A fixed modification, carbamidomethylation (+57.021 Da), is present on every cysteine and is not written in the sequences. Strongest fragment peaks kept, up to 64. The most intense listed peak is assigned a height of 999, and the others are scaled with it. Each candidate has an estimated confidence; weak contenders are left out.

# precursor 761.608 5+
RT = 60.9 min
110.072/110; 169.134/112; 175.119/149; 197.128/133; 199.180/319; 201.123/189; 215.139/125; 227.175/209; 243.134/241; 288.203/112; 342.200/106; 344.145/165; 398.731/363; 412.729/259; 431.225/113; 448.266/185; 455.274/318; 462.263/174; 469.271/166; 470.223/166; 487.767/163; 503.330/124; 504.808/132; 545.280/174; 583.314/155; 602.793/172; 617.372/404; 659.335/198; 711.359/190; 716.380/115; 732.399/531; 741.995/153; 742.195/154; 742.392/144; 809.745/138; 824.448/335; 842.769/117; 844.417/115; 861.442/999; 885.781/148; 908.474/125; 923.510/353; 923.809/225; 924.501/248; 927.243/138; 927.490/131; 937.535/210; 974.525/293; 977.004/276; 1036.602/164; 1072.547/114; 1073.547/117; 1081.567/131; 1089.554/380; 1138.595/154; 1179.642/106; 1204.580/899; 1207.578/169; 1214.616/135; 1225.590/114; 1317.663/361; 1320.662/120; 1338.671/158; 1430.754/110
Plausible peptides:
1) VPEDKLQIIIEVTEMLHNASLLIDDIEDNSKLR 99%
Intensity explained: 61%; Cleavages seen: 19 of 32; Protein match: Geranylgeranyl pyrophosphate synthase (GGPS1, O95749); Protein positions: 41-73; Species: Homo sapiens; Measured neutral mass: 3803.004 Da; Order not shown by the fragments: V1-P2, E3-I8, T13-L16, N18-L21, S30-K31
Identified fragments: 175.119 (y(1)); 288.203 (y(2)); 503.330 (y(4)); 617.372 (y(5)); 732.399 (y(6)); 861.442 (y(7)); 431.225 (y(7)²⁺); 974.525 (y(8)); 487.767 (y(8)²⁺); 1089.554 (y(9)); 545.280 (y(9)²⁺); 1204.580 (y(10)); 602.793 (y(10)²⁺); 1317.663 (y(11)); 659.335 (y(11)²⁺); 1430.754 (y(12)); 908.474 (y(16)²⁺); 977.004 (y(17)²⁺); 809.745 (y(21)³⁺); 842.769 (y(22)³⁺); 885.781 (y(23)³⁺); 197.128 (b(2)); 462.263 (b(8)²⁺); 1036.602 (b(9)); 844.417 (y(7)-NH3); 169.134 (a(2)); 199.180 (internal II-CO); 201.123 (internal VT); 215.139 (internal IE-CO); 227.175 (internal II); 243.134 (internal IE); 342.200 (internal IEV); 344.145 (internal IDD); 470.223 (internal PEDK); 110.072 (Imm-H)

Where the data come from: Origin (species): Homo sapiens. The peptides come from proteins digested with trypsin. Fragmented using HCD.